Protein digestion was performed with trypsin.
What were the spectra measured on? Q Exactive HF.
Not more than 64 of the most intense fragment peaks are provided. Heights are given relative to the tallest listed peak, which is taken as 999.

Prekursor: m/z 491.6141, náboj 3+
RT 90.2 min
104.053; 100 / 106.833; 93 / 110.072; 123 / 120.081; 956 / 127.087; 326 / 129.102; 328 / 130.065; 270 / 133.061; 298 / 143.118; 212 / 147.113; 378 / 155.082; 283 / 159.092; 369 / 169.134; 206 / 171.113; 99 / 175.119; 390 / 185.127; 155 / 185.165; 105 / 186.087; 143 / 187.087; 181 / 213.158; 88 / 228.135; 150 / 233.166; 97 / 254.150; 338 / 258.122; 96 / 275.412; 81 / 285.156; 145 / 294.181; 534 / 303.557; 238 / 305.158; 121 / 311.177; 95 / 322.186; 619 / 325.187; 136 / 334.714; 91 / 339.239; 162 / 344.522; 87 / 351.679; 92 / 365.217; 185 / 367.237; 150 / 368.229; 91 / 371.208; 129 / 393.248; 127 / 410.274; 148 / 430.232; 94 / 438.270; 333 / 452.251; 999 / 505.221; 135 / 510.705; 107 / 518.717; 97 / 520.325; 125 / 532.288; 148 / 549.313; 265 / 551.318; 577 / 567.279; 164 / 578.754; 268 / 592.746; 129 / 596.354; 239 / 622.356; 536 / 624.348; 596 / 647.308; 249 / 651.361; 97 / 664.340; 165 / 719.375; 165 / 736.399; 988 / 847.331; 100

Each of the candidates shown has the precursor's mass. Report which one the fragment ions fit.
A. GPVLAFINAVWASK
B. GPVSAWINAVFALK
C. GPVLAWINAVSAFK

Choose C, GPVLAWINAVSAFK. Count the b and y ions that match: 5 for A, 4 for B and 12 for C.

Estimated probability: 99%
Interpreted peaks: [(120.081, "immonium F"), (127.087, "a2"), (129.102, "y1-18"), (143.118, "int. AV-28"), (147.113, "y1"), (155.082, "b2"), (159.092, "immonium W"), (171.113, "int. AV"), (185.127, "int. LA"), (185.165, "int. VL-28"), (186.087, "int. NA"), (213.158, "int. VL"), (228.135, "int. IN"), (254.150, "b3"), (258.122, "int. AW"), (285.156, "int. NAV"), (294.181, "y2"), (339.239, "a4"), (365.217, "y3"), (367.237, "b4"), (371.208, "int. LAW"), (410.274, "a5"), (438.270, "b5"), (452.251, "y4"), (551.318, "y5"), (596.354, "a6"), (622.356, "y6"), (624.348, "b6"), (651.361, "y12-17^2"), (719.375, "y7-17"), (736.399, "y7")]